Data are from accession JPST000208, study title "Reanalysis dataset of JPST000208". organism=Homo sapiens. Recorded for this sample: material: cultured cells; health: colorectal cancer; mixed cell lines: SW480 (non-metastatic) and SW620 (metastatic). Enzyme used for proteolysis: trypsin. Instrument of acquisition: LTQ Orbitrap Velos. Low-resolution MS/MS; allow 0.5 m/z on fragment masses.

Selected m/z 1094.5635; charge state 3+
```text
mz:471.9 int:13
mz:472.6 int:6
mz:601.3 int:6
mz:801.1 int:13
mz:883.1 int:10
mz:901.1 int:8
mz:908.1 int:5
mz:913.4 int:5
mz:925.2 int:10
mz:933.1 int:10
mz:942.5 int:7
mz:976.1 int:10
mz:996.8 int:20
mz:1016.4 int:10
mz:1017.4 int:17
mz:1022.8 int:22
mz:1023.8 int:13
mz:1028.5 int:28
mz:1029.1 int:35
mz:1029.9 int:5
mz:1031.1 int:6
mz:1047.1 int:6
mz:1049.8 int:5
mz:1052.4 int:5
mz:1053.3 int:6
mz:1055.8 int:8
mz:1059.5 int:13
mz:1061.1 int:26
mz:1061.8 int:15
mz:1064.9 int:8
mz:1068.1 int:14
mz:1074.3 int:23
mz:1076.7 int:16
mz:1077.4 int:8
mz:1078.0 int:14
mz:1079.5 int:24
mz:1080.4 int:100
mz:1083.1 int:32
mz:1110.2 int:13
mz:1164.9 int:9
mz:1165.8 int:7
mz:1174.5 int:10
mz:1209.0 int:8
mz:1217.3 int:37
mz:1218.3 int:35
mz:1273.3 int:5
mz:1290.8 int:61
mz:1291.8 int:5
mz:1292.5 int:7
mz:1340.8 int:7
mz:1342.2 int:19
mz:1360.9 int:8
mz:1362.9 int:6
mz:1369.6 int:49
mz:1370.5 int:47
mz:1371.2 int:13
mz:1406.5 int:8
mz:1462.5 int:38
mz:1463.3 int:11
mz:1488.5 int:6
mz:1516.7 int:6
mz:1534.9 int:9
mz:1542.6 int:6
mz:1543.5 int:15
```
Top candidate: TPC(cam)NAGTFSQPEKVYTLSVSGDRLIVGTAGR
Est. probability: 90%
Runners-up: none
Formula: C141H229N41O47S | Precursor mass error: +5.4 ppm | Bond coverage: 7 of 30 | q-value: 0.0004 | From protein: Mitotic checkpoint protein BUB3 (BUB3, O43684) | Residues: 127-157 | Protein's organism: Homo sapiens | Order not fixed by the main ion series: T1-P2, N4-A5, G6-T7, S9-E12, K13-D22, R23-R31
What each peak is: 471.9 is y9(2+); 942.5 is y9; 996.8 is y19(2+); 1061.1 is y20(2+) or y30(3+); 1217.3 is y23(2+); 1290.8 is y24(2+); 1360.9 is y26-18(2+); 1369.6 is y26(2+); 1462.5 is y28(2+); 1542.6 is y29(2+)